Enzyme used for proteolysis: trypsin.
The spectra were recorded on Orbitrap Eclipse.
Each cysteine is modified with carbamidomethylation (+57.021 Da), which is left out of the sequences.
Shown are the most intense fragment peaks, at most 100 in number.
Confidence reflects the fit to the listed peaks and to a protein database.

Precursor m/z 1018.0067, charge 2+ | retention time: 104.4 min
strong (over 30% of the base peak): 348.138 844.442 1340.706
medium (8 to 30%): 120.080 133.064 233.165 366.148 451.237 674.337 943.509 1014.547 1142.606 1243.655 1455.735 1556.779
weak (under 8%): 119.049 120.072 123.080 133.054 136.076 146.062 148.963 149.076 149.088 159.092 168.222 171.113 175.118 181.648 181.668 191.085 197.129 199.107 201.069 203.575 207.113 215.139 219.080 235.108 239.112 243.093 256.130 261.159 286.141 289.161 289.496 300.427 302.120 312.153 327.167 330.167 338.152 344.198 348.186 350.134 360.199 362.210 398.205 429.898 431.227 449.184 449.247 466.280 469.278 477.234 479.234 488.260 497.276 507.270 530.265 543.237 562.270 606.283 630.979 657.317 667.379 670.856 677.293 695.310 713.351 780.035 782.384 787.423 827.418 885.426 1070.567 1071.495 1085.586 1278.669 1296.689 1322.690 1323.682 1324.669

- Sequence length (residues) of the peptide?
  A total of 19 residues.

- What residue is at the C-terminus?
  R, that is, arginine.

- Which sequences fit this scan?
  MSFITDPTGAAVGLWQANR - confident

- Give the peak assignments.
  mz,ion
120.080,imm(F)
159.092,imm(W)
171.113,internal-AV
175.118,y(1)
191.085,a(2)
197.129,internal-IT-18
199.107,internal-PT
201.069,b(2)-18
207.113,internal-SF-28
215.139,internal-IT
219.080,b(2)
233.165,internal-FI-28
235.108,internal-SF
256.130,internal-PTG
261.159,internal-FI
289.161,y(2)
312.153,internal-ITD-18
327.167,internal-PTGA
330.167,internal-ITD
338.152,a(3)
344.198,internal-FIT-18
348.138,b(3)-18
360.199,y(3)
362.210,internal-FIT
366.148,b(3)
398.205,internal-PTGAA
451.237,a(4)
477.234,internal-FITD
479.234,b(4)
488.260,y(4)
562.270,b(5)-18
670.856,y(13)^2+
674.337,y(5)
677.293,b(6)-18
695.310,b(6)
787.423,y(6)
827.418,y(7)-17
844.442,y(7)
943.509,y(8)
1014.547,y(9)
1085.586,y(10)
1142.606,y(11)
1243.655,y(12)
1322.690,y(13)-18
1323.682,y(13)-17
1340.706,y(13)
1455.735,y(14)
1556.779,y(15)